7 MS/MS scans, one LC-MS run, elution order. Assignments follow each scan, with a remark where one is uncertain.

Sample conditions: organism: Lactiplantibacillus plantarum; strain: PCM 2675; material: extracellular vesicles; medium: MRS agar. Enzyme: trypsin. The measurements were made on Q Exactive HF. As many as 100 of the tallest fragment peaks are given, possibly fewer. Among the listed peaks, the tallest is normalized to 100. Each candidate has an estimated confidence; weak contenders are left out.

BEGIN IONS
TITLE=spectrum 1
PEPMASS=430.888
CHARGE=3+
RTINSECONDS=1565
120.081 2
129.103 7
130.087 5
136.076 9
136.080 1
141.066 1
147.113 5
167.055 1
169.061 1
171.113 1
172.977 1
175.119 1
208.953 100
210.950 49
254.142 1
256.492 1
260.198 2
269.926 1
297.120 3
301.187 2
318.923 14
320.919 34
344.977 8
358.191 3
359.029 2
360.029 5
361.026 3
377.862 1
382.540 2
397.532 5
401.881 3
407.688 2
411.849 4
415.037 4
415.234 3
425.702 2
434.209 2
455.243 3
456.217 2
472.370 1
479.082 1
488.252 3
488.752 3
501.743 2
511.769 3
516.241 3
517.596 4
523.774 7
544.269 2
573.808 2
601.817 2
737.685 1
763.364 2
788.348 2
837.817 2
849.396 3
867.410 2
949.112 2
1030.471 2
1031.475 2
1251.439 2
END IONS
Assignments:
m/z 147.113: y1 +K
m/z 260.198: y2 +I
m/z 455.243: y8^2+
m/z 523.774: y9^2+ +H
m/z 382.540: y10^3+ +V
m/z 601.817: y11^2+ +G
m/z 867.410: b9
m/z 434.209: b9^2+
m/z 1030.471: b10 +Y
m/z 129.103: y1-H2O
m/z 130.087: y1-NH3
m/z 849.396: b9-H2O
m/z 136.076: Imm-Y
m/z 1031.475: b10 iso1
Leading candidate: SGVHRADGSYIK via the M+1 peak
Probability correct: 75%
Not ruled out: -

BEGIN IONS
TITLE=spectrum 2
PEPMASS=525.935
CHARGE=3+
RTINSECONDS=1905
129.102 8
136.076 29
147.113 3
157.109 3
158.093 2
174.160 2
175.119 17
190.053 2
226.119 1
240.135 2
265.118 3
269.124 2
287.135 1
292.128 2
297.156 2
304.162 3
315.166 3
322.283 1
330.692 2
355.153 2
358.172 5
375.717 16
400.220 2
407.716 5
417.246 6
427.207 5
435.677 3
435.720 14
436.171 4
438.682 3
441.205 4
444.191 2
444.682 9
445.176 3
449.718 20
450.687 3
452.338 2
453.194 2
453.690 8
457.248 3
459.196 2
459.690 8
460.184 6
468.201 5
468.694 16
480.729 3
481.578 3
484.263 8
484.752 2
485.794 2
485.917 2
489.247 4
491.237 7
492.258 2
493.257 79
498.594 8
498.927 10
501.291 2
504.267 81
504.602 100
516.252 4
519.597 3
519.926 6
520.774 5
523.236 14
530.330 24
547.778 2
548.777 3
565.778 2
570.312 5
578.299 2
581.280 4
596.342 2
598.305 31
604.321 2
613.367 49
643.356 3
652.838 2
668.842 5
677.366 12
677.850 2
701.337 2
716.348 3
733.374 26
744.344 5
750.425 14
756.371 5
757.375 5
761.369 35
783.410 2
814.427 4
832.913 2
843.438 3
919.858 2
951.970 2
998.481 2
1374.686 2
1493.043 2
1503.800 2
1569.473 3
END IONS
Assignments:
m/z 175.119: y1 +R
m/z 304.162: y2 +E
m/z 417.246: y3 +L
m/z 530.330: y4 +I
m/z 677.366: y5 +M[Oxidation]
m/z 814.427: y6 +H
m/z 407.716: y6^2+
m/z 489.247: y7^2+ +Y
m/z 484.263: b5
m/z 598.305: b6 +N
m/z 761.369: b7 +Y
m/z 449.718: b8^2+ +H
m/z 523.236: b9^2+ +M[Oxidation]
m/z 157.109: y1-H2O
m/z 158.093: y1-NH3
m/z 287.135: y2-NH3
m/z 400.220: y3-NH3
m/z 613.367: y5-CH4SO
m/z 750.425: y6-CH4SO
m/z 375.717: y6-CH4SO^2+
m/z 457.248: y7-CH4SO^2+
m/z 701.337: y12-NH3^2+
m/z 581.280: b6-NH3
m/z 744.344: b7-NH3
m/z 441.205: b8-NH3^2+
m/z 570.312: a6
m/z 733.374: a7
m/z 504.267: precursor-CH4SO^3+
m/z 519.597: precursor-H2O^3+
m/z 519.926: precursor-NH3^3+
m/z 136.076: Imm-Y
m/z 504.602: precursor-CH4SO^3+ iso1
Leading candidate: RQAGANYHM[Oxidation]ILER via the M+1 peak
Probability correct: 99%
Not ruled out: -

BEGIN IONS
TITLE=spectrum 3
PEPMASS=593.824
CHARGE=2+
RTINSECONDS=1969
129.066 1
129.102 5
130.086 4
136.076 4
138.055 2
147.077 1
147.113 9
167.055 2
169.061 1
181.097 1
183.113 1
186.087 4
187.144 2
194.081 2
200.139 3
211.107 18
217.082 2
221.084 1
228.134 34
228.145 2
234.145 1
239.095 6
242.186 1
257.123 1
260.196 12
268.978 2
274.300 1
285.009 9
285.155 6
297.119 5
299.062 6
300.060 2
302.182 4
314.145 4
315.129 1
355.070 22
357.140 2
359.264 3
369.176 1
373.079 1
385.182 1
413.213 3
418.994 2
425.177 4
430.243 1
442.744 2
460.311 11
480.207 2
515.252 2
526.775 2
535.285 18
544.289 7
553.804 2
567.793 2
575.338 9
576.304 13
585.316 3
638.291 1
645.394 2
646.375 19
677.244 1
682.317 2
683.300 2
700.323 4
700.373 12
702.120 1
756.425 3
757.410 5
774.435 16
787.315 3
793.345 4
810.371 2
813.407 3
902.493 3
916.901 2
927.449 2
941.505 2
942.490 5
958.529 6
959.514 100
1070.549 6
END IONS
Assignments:
m/z 147.113: y1 +K
m/z 260.196: y2 +I
m/z 359.264: y3 +V
m/z 460.311: y4 +T
m/z 575.338: y5 +N[Deamidated]
m/z 646.375: y6 +A
m/z 774.435: y7 +Q
m/z 902.493: y8 +Q
m/z 959.514: y9 +G
m/z 544.289: y10^2+ +Q
m/z 228.134: b2 +VQ
m/z 285.155: b3 +G
m/z 413.213: b4 +Q
m/z 927.449: b9
m/z 129.102: y1-H2O
m/z 130.086: y1-NH3
m/z 242.186: y2-H2O
m/z 756.425: y7-H2O
m/z 757.410: y7-NH3
m/z 442.744: y8-H2O^2+
m/z 941.505: y9-H2O
m/z 942.490: y9-NH3
m/z 1070.549: y10-NH3
m/z 535.285: y10-H2O^2+
m/z 211.107: b2-NH3
m/z 810.371: b8-H2O
m/z 200.139: a2
m/z 585.316: precursor-NH3^2+
m/z 186.087: internal QG
m/z 217.082: internal N[Deamidated]T
m/z 257.123: internal QQ
m/z 314.145: internal QGQ
m/z 315.129: internal QAN[Deamidated]
m/z 385.182: internal GQQA
Leading candidate: VQGQQAN[Deamidated]TVIK
Probability correct: 99%
Not ruled out: -

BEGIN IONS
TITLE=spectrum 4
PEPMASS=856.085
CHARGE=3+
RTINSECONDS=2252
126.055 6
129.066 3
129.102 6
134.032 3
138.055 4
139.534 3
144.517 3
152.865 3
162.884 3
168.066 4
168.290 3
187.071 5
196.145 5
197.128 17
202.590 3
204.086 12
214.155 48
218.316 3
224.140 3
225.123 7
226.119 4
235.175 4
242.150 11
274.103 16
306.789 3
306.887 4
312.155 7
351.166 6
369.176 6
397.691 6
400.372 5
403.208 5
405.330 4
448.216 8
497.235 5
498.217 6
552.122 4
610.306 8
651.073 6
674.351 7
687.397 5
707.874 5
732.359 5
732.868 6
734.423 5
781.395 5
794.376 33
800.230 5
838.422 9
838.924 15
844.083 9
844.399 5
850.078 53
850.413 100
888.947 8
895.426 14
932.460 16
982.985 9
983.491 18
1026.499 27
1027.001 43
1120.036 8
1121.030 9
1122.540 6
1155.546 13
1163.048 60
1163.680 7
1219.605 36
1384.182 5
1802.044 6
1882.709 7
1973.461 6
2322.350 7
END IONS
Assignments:
m/z 794.376: y7
m/z 397.691: y7^2+
m/z 895.426: y8 +T
m/z 448.216: y8^2+
m/z 1219.605: y11 +PQV
m/z 610.306: y11^2+
m/z 674.351: y12^2+ +K
m/z 781.395: y14^2+ +VD
m/z 838.422: y15^2+ +N
m/z 888.947: y16^2+ +T
m/z 932.460: y17^2+ +S
m/z 982.985: y18^2+ +T
m/z 1026.499: y19^2+ +S
m/z 1163.048: y22^2+ +SGE
m/z 242.150: b2 +QI
m/z 224.140: b2-H2O
m/z 225.123: b2-NH3
m/z 312.155: b3-NH3
m/z 369.176: b4-NH3
m/z 497.235: b5-H2O
m/z 498.217: b5-NH3
m/z 214.155: a2
m/z 850.078: precursor-H2O^3+
m/z 850.413: precursor-NH3^3+
m/z 187.071: internal GE
m/z 226.119: internal PQ
m/z 274.103: internal SGE
m/z 838.924: y15^2+ iso1
m/z 983.491: y18^2+ iso1
m/z 1027.001: y19^2+ iso1
Leading candidate: QISGESTSTNVDKPQVTPQSGSYR
Probability correct: 99%
Not ruled out: -

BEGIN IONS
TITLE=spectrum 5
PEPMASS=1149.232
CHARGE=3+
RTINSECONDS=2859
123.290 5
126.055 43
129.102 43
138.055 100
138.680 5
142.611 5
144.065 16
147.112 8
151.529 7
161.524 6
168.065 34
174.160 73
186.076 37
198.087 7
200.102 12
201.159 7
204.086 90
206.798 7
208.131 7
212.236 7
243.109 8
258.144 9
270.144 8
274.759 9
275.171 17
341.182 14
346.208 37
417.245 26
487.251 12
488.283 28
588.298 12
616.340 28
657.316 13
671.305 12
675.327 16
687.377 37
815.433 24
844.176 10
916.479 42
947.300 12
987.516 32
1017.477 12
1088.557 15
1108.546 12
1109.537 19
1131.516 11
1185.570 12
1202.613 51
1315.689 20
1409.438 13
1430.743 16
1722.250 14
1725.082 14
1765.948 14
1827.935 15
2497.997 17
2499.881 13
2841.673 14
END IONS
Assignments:
m/z 147.112: y1 +K
m/z 275.171: y2 +Q
m/z 346.208: y3 +A
m/z 417.245: y4 +A
m/z 488.283: y5 +A
m/z 616.340: y6 +Q
m/z 687.377: y7 +A
m/z 815.433: y8 +Q
m/z 916.479: y9 +T
m/z 987.516: y10 +A
m/z 1088.557: y11 +T
m/z 1202.613: y12 +N
m/z 1315.689: y13 +I
m/z 1827.935: y18
m/z 487.251: b5
m/z 588.298: b6 +T
m/z 675.327: b7 +S
m/z 1017.477: b10 +VDQ
m/z 129.102: y1-H2O
m/z 258.144: y2-NH3
m/z 1185.570: y12-NH3
m/z 270.144: b3-H2O
m/z 341.182: b4-H2O
m/z 657.316: b7-H2O
m/z 200.102: internal AQ
m/z 243.109: internal NQ
Leading candidate: VTSAQTSVDQANQAQSAAQQNINTATQAQAAAQK via the M+2 peak
Probability correct: 95%
Not ruled out: -

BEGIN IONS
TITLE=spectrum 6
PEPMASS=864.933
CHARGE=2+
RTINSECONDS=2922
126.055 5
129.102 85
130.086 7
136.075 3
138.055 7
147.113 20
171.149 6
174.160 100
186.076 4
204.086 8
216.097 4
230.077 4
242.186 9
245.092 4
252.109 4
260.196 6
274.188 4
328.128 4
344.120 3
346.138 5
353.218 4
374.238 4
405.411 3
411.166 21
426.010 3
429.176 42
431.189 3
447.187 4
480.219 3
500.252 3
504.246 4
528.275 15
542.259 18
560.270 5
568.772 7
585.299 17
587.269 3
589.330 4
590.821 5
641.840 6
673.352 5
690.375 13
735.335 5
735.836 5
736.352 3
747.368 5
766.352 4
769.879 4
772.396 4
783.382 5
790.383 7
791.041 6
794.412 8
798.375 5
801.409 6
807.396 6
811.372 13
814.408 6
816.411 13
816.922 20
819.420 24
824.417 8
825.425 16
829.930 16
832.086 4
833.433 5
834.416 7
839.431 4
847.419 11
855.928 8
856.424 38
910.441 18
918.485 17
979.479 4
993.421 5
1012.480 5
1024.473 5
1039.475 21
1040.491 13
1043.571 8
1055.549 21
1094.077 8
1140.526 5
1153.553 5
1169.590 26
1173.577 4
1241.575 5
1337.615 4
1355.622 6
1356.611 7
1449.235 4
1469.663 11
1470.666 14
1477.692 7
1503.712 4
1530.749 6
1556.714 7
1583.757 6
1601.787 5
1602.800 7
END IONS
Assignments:
m/z 147.113: y1 +K
m/z 260.196: y2 +I
m/z 374.238: y3 +N
m/z 589.330: y5 +TN
m/z 690.375: y6 +T
m/z 819.420: y7 +E
m/z 918.485: y8 +V
m/z 1055.549: y9 +H
m/z 528.275: y9^2+
m/z 1169.590: y10 +N
m/z 585.299: y10^2+
m/z 641.840: y11^2+ +I
m/z 245.092: b2 +FN[Ammonia-loss]
m/z 346.138: b3 +T
m/z 447.187: b4 +T
m/z 560.270: b5 +I
m/z 811.372: b7 +NH
m/z 910.441: b8 +V
m/z 1039.475: b9 +E
m/z 1140.526: b10 +T
m/z 1241.575: b11 +T
m/z 1355.622: b12 +N
m/z 1469.663: b13 +N
m/z 735.335: b13^2+
m/z 129.102: y1-H2O
m/z 130.086: y1-NH3
m/z 242.186: y2-H2O
m/z 673.352: y6-NH3
m/z 801.409: y7-H2O
m/z 328.128: b3-H2O
m/z 429.176: b4-H2O
m/z 542.259: b5-H2O
m/z 1337.615: b12-H2O
m/z 783.382: a7
m/z 855.928: precursor-H2O^2+
m/z 856.424: precursor-NH3^2+
m/z 216.097: internal TN
m/z 252.109: internal NH
m/z 431.189: internal TTNN
m/z 480.219: internal NHVE
m/z 735.836: b13^2+ iso1
m/z 1470.666: b13 iso1
Leading candidate: FN[Ammonia-loss]TTINHVETTNNIK
Probability correct: 75%
Not ruled out: -

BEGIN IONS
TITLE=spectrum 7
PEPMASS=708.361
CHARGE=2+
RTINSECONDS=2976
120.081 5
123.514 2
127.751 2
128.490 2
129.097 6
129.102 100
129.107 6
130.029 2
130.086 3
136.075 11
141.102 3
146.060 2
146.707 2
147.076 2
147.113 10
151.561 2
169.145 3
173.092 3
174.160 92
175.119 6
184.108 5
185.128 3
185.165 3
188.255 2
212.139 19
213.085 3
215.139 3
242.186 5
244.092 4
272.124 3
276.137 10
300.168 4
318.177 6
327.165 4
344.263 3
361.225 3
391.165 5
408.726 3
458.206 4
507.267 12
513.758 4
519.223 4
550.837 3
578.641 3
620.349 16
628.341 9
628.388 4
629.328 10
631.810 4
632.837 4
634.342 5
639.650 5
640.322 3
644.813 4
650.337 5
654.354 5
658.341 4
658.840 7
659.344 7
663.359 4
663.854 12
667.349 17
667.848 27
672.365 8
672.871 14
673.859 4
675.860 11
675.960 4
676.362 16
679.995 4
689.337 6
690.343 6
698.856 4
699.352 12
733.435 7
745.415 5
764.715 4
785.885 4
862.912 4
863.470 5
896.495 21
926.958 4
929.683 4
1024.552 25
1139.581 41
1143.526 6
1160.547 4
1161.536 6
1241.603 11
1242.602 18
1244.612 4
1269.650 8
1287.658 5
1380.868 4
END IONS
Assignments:
m/z 175.119: y1 +R
m/z 507.267: y4 +NFA
m/z 620.349: y5 +L
m/z 733.435: y6 +I
m/z 896.495: y7 +Y
m/z 1024.552: y9 +GA
m/z 1139.581: y10 +D
m/z 634.342: y11^2+ +K
m/z 276.137: b2 +M[Oxidation]K
m/z 391.165: b3 +D
m/z 519.223: b5 +GA
m/z 212.139: b2-CH4SO
m/z 327.165: b3-CH4SO
m/z 675.860: precursor-CH4SO^2+
m/z 698.856: precursor-H2O^2+
m/z 699.352: precursor-NH3^2+
m/z 244.092: internal DGA
m/z 120.081: Imm-F
m/z 136.075: Imm-Y
m/z 676.362: precursor-CH4SO^2+ iso1
Leading candidate: M[Oxidation]KDGAYILNFAR via the M+1 peak
Probability correct: 99%
Not ruled out: -